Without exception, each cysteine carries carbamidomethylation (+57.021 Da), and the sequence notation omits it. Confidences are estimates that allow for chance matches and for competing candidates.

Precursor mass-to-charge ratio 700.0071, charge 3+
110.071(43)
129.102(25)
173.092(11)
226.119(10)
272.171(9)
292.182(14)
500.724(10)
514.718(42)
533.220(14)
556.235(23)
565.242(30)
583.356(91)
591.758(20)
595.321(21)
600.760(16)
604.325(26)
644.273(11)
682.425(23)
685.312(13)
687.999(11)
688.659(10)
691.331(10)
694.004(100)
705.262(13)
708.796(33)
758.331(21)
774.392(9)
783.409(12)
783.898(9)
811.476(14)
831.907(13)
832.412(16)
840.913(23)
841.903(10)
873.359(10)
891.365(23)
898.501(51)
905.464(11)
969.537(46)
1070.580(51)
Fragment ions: 110.071 (imm H), 173.092 (internal-TA), 272.171 (y2), 292.182 (y5++), 514.718 (b10++), 533.220 (b5), 556.235 (b11-H2O++), 565.242 (b11++), 583.356 (y5), 591.758 (b12-H2O++), 595.321 (y11-H2O++), 600.760 (b12++), 604.325 (y11++), 644.273 (b13++), 682.425 (y6), 694.004 (precursor-H2O+++), 705.262 (b7), 708.796 (b14++), 758.331 (b15++), 774.392 (y15-H2O++), 831.907 (y16-H2O++), 832.412 (y16-H2O++ 13C), 840.913 (y16++), 873.359 (b9-H2O), 891.365 (b9), 898.501 (y8), 969.537 (y9), 1070.580 (y10)
Suggested sequence: SSDKDGDSVHTASEVPLTPR
Assignment confidence: 0.99
Theoretical neutral mass: 2096.9974 Da
Precursor mass error: +1.0 ppm
Share of listed intensity explained: 85%
Bond coverage: 11 of 19
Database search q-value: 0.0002
Measured neutral mass: 2096.999 Da
Residues whose order the peaks leave open: S1-K4, G6-D7, S8-V9, P16-T18, P19-R20

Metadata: Setup: Orbitrap Fusion ETD, HCD. The peptides are synthetic standards.